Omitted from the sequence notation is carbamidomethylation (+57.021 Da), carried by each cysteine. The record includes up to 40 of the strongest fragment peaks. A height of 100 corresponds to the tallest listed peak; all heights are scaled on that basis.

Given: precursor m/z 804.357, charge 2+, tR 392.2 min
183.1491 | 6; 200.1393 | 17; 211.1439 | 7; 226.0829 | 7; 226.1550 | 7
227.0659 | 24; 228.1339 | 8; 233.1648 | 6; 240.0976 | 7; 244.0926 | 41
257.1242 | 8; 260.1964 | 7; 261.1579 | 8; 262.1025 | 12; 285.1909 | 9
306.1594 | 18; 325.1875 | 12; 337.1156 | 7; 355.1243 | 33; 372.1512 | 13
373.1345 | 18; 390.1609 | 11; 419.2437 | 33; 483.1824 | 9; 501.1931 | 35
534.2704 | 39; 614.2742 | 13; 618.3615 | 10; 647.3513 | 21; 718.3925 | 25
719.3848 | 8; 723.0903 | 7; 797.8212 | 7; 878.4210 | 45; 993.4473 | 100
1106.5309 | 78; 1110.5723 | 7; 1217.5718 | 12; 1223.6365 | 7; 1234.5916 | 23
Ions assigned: y8 at 993.4473, y9 at 1106.5309, y7 at 878.4210, internal DQ at 244.0926, y4 at 534.2704, y3 at 419.2437, y6 at 718.3925, y10 at 1234.5916, y5 at 647.3513, y2 at 306.1594, internal DQQ at 372.1512, y10-NH3 at 1217.5718, internal QQ at 257.1242
Plausible peptides:
1. (carb)-SDQQLDCALDLMR (99%)
Mods: carbamylation on the N-terminus
Formula: C63H106N20O25S2
Calculated mass: 1606.7079 Da
Share of listed intensity explained: 60%
Bond coverage: 9 of 12
Protein's organism: Homo sapiens
Observed mass: 1606.699 Da
Residues whose order the peaks leave open: S1-Q3, M12-R13

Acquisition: The sample derives from Homo sapiens. Conditions of this sample: material: cell lysate tryptic digest; method: 1D RP UHPLC-MS/MS, 600 min gradient. The digestion used trypsin. Fragmentation | HCD.